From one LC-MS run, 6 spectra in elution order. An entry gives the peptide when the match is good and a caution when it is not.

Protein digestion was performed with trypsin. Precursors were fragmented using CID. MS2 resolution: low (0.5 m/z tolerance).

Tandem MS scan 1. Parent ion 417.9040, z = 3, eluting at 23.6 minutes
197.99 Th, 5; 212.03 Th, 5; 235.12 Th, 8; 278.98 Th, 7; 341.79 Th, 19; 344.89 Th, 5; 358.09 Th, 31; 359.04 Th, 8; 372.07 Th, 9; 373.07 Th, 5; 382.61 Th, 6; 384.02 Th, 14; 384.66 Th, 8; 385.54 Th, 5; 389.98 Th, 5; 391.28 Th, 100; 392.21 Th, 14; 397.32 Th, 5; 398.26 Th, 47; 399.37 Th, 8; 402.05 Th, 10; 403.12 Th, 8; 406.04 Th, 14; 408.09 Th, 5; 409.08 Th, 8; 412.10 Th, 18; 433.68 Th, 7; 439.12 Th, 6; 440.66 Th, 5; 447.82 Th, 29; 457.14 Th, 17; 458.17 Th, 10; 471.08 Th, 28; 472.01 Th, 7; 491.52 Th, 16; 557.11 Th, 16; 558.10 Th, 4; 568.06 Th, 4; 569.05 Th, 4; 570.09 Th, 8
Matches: {"PHHVPNIVPNK": "99%"}
Annotated peaks:
197.99 Th, 5 ?; 212.03 Th, 5 ?; 235.12 Th, 8 b(2); 278.98 Th, 7 ?; 341.79 Th, 19 b(6)²⁺; 344.89 Th, 5 ?; 358.09 Th, 31 y(3); 359.04 Th, 8 y(3) M+1; 372.07 Th, 9 b(3); 373.07 Th, 5 ?; 382.61 Th, 6 ?; 384.02 Th, 14 ?; 384.66 Th, 8 ?; 385.54 Th, 5 ?; 389.98 Th, 5 ?; 391.28 Th, 100 y(7)²⁺; 392.21 Th, 14 ?; 397.32 Th, 5 ?; 398.26 Th, 47 b(7)²⁺; 399.37 Th, 8 ?; 402.05 Th, 10 ?; 403.12 Th, 8 ?; 406.04 Th, 14 ?; 408.09 Th, 5 ?; 409.08 Th, 8 ?; 412.10 Th, 18 prec-H2O³⁺; 433.68 Th, 7 ?; 439.12 Th, 6 ?; 440.66 Th, 5 y(8)²⁺; 447.82 Th, 29 b(8)²⁺; 457.14 Th, 17 y(4); 458.17 Th, 10 ?; 471.08 Th, 28 b(4); 472.01 Th, 7 b(4) M+1; 491.52 Th, 16 ?; 557.11 Th, 16 ?; 558.10 Th, 4 ?; 568.06 Th, 4 ?; 569.05 Th, 4 ?; 570.09 Th, 8 ?

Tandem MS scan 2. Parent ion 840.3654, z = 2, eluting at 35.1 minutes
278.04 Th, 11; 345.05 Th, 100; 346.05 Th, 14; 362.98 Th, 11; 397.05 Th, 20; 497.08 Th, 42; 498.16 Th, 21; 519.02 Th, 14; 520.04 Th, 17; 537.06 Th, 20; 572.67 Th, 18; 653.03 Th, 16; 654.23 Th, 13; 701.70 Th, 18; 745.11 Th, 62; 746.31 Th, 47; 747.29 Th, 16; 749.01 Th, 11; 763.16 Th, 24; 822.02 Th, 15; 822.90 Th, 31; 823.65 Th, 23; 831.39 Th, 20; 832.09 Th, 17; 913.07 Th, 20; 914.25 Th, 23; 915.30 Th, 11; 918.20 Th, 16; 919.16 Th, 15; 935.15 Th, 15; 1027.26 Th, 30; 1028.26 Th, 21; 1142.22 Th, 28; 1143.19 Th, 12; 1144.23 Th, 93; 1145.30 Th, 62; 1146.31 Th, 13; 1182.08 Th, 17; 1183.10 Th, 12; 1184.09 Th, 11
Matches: {"YNMEN(+0.98)GGPAPEGVTDK": "80%"}
Annotated peaks:
278.04 Th, 11 b(2); 345.05 Th, 100 ?; 346.05 Th, 14 ?; 362.98 Th, 11 y(3); 397.05 Th, 20 ?; 497.08 Th, 42 ?; 498.16 Th, 21 ?; 519.02 Th, 14 y(5); 520.04 Th, 17 b(4)-H2O; 537.06 Th, 20 ?; 572.67 Th, 18 ?; 653.03 Th, 16 b(5); 654.23 Th, 13 ?; 701.70 Th, 18 y(14)²⁺; 745.11 Th, 62 y(7); 746.31 Th, 47 ?; 747.29 Th, 16 ?; 749.01 Th, 11 b(7)-H2O; 763.16 Th, 24 ?; 822.02 Th, 15 ?; 822.90 Th, 31 ?; 823.65 Th, 23 ?; 831.39 Th, 20 prec-H2O²⁺; 832.09 Th, 17 ?; 913.07 Th, 20 ?; 914.25 Th, 23 ?; 915.30 Th, 11 ?; 918.20 Th, 16 b(9)-NH3; 919.16 Th, 15 ?; 935.15 Th, 15 b(9); 1027.26 Th, 30 y(11); 1028.26 Th, 21 y(11) M+1; 1142.22 Th, 28 y(12); 1143.19 Th, 12 ?; 1144.23 Th, 93 b(11)-NH3; 1145.30 Th, 62 b(11)-NH3 M+1; 1146.31 Th, 13 ?; 1182.08 Th, 17 ?; 1183.10 Th, 12 ?; 1184.09 Th, 11 ?

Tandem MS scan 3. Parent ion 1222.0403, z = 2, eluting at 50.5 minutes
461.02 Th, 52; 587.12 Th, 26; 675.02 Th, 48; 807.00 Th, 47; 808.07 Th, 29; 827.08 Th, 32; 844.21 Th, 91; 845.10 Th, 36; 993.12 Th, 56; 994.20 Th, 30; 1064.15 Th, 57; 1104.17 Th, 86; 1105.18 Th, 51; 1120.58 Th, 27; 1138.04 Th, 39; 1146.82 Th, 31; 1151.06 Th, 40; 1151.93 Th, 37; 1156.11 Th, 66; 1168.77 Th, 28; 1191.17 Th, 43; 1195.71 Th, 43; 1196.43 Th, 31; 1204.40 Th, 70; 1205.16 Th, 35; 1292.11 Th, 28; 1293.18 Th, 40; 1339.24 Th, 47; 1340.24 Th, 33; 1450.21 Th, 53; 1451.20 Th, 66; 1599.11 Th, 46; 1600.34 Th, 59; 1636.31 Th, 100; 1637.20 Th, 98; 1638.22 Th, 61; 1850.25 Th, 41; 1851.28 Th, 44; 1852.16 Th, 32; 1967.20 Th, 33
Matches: {"WLATDKEPYSTSASVDVDC(+57.02)NAN": "99%"}
Annotated peaks:
461.02 Th, 52 ?; 587.12 Th, 26 b(5); 675.02 Th, 48 ?; 807.00 Th, 47 y(7); 808.07 Th, 29 y(7) M+1; 827.08 Th, 32 b(7)-NH3; 844.21 Th, 91 b(7); 845.10 Th, 36 b(7) M+1; 993.12 Th, 56 y(9); 994.20 Th, 30 y(9) M+1; 1064.15 Th, 57 y(10); 1104.17 Th, 86 b(9); 1105.18 Th, 51 b(9) M+1; 1120.58 Th, 27 b(20)²⁺; 1138.04 Th, 39 ?; 1146.82 Th, 31 ?; 1151.06 Th, 40 y(11); 1151.93 Th, 37 ?; 1156.11 Th, 66 ?; 1168.77 Th, 28 ?; 1191.17 Th, 43 b(10); 1195.71 Th, 43 ?; 1196.43 Th, 31 ?; 1204.40 Th, 70 ?; 1205.16 Th, 35 ?; 1292.11 Th, 28 ?; 1293.18 Th, 40 ?; 1339.24 Th, 47 y(13); 1340.24 Th, 33 y(13) M+1; 1450.21 Th, 53 b(13); 1451.20 Th, 66 ?; 1599.11 Th, 46 ?; 1600.34 Th, 59 ?; 1636.31 Th, 100 ?; 1637.20 Th, 98 ?; 1638.22 Th, 61 ?; 1850.25 Th, 41 ?; 1851.28 Th, 44 ?; 1852.16 Th, 32 ?; 1967.20 Th, 33 ?

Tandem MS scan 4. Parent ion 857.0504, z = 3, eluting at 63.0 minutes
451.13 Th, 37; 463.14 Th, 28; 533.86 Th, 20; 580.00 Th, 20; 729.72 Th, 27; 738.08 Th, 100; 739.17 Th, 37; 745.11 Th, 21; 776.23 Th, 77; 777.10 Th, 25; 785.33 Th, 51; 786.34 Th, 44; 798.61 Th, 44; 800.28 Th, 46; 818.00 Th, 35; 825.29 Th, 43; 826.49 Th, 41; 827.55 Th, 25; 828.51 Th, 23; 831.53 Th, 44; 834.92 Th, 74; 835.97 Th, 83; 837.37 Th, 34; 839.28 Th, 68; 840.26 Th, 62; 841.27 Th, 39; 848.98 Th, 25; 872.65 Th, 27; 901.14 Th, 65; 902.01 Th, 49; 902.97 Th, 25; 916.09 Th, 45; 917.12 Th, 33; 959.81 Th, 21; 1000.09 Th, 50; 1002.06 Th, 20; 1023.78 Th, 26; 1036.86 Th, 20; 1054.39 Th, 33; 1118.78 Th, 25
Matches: {"FATFIASSN(+0.98)GNDETIVYGM(+15.99)AQC(+57.02)R": "65%", "FATFIASSNGN(+0.98)DETIVYGM(+15.99)AQC(+57.02)R": "15%"}
Annotated peaks under the best match:
451.13 Th, 37 y(7)²⁺; 463.14 Th, 28 y(3); 533.86 Th, 20 y(4); 580.00 Th, 20 b(5); 729.72 Th, 27 y(12)²⁺; 738.08 Th, 100 y(6); 739.17 Th, 37 y(6) M+1; 745.11 Th, 21 ?; 776.23 Th, 77 b(15)-H2O²⁺; 777.10 Th, 25 ?; 785.33 Th, 51 b(15)²⁺; 786.34 Th, 44 ?; 798.61 Th, 44 ?; 800.28 Th, 46 ?; 818.00 Th, 35 ?; 825.29 Th, 43 b(8); 826.49 Th, 41 ?; 827.55 Th, 25 ?; 828.51 Th, 23 ?; 831.53 Th, 44 ?; 834.92 Th, 74 b(16)²⁺; 835.97 Th, 83 ?; 837.37 Th, 34 ?; 839.28 Th, 68 ?; 840.26 Th, 62 ?; 841.27 Th, 39 ?; 848.98 Th, 25 ?; 872.65 Th, 27 y(15)²⁺; 901.14 Th, 65 y(7); 902.01 Th, 49 ?; 902.97 Th, 25 ?; 916.09 Th, 45 y(16)²⁺ or b(17)²⁺; 917.12 Th, 33 ?; 959.81 Th, 21 y(17)²⁺; 1000.09 Th, 50 y(8); 1002.06 Th, 20 ?; 1023.78 Th, 26 ?; 1036.86 Th, 20 ?; 1054.39 Th, 33 b(20)²⁺; 1118.78 Th, 25 ?

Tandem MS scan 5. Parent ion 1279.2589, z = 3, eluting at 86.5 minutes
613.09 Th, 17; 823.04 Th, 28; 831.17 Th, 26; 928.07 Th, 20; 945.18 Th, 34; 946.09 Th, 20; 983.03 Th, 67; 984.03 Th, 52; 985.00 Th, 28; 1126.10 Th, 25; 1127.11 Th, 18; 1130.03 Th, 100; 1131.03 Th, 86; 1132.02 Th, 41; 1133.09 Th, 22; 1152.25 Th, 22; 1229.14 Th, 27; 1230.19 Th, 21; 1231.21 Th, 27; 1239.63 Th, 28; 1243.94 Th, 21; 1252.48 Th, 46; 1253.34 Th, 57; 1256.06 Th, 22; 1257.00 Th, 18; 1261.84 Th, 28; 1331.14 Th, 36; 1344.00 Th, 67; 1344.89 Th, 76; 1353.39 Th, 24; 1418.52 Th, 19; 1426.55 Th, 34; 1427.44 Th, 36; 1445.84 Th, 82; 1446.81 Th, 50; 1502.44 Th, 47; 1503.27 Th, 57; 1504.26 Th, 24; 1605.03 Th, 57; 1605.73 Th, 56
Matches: {"VFADTLLANPDAENIYTSNVEGGLTVFC(+57.02)PMDDAM(+15.99)K at M+1": "30%", "VFADTLLANPDAENIYTSNVEGGLTVFC(+57.02)PM(+15.99)DDAMK at M+1": "25%"}
Annotated peaks under the best match:
613.09 Th, 17 ?; 823.04 Th, 28 y(7); 831.17 Th, 26 b(8); 928.07 Th, 20 b(9)-NH3; 945.18 Th, 34 b(9); 946.09 Th, 20 b(9) M+1; 983.03 Th, 67 y(8); 984.03 Th, 52 y(8) M+1; 985.00 Th, 28 ?; 1126.10 Th, 25 y(20)²⁺; 1127.11 Th, 18 ?; 1130.03 Th, 100 y(9); 1131.03 Th, 86 y(9) M+1; 1132.02 Th, 41 ?; 1133.09 Th, 22 ?; 1152.25 Th, 22 ?; 1229.14 Th, 27 y(10); 1230.19 Th, 21 y(10) M+1; 1231.21 Th, 27 ?; 1239.63 Th, 28 y(22)²⁺; 1243.94 Th, 21 b(24)-H2O²⁺; 1252.48 Th, 46 ?; 1253.34 Th, 57 b(24)²⁺; 1256.06 Th, 22 ?; 1257.00 Th, 18 ?; 1261.84 Th, 28 ?; 1331.14 Th, 36 ?; 1344.00 Th, 67 b(26)-H2O²⁺; 1344.89 Th, 76 ?; 1353.39 Th, 24 b(26)²⁺; 1418.52 Th, 19 ?; 1426.55 Th, 34 b(27)²⁺; 1427.44 Th, 36 ?; 1445.84 Th, 82 y(26)²⁺; 1446.81 Th, 50 ?; 1502.44 Th, 47 y(27)²⁺; 1503.27 Th, 57 ?; 1504.26 Th, 24 ?; 1605.03 Th, 57 ?; 1605.73 Th, 56 ?

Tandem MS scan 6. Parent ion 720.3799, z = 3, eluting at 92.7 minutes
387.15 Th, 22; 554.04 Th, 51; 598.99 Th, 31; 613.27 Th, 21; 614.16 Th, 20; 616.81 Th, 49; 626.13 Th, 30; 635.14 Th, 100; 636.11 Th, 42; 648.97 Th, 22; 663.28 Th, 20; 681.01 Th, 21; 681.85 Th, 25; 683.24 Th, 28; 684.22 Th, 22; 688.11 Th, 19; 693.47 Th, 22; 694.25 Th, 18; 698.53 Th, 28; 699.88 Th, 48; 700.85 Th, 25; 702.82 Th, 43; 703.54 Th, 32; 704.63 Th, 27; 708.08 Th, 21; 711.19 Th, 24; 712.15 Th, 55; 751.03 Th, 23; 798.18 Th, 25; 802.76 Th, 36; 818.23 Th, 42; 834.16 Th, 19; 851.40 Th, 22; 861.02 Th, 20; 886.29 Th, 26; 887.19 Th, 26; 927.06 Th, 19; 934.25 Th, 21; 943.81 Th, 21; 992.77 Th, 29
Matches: {"ITYVEDIVEGLEN(+0.98)GPAALVR": "85%"}
Annotated peaks:
387.15 Th, 22 y(3); 554.04 Th, 51 ?; 598.99 Th, 31 ?; 613.27 Th, 21 ?; 614.16 Th, 20 ?; 616.81 Th, 49 b(11)²⁺; 626.13 Th, 30 y(6); 635.14 Th, 100 ?; 636.11 Th, 42 ?; 648.97 Th, 22 ?; 663.28 Th, 20 y(13)²⁺; 681.01 Th, 21 ?; 681.85 Th, 25 ?; 683.24 Th, 28 y(7); 684.22 Th, 22 ?; 688.11 Th, 19 ?; 693.47 Th, 22 ?; 694.25 Th, 18 ?; 698.53 Th, 28 ?; 699.88 Th, 48 ?; 700.85 Th, 25 ?; 702.82 Th, 43 ?; 703.54 Th, 32 ?; 704.63 Th, 27 ?; 708.08 Th, 21 ?; 711.19 Th, 24 ?; 712.15 Th, 55 ?; 751.03 Th, 23 ?; 798.18 Th, 25 y(8); 802.76 Th, 36 ?; 818.23 Th, 42 ?; 834.16 Th, 19 b(7); 851.40 Th, 22 b(16)²⁺; 861.02 Th, 20 ?; 886.29 Th, 26 ?; 887.19 Th, 26 ?; 927.06 Th, 19 ?; 934.25 Th, 21 b(18)-H2O²⁺; 943.81 Th, 21 b(18)²⁺; 992.77 Th, 29 b(19)²⁺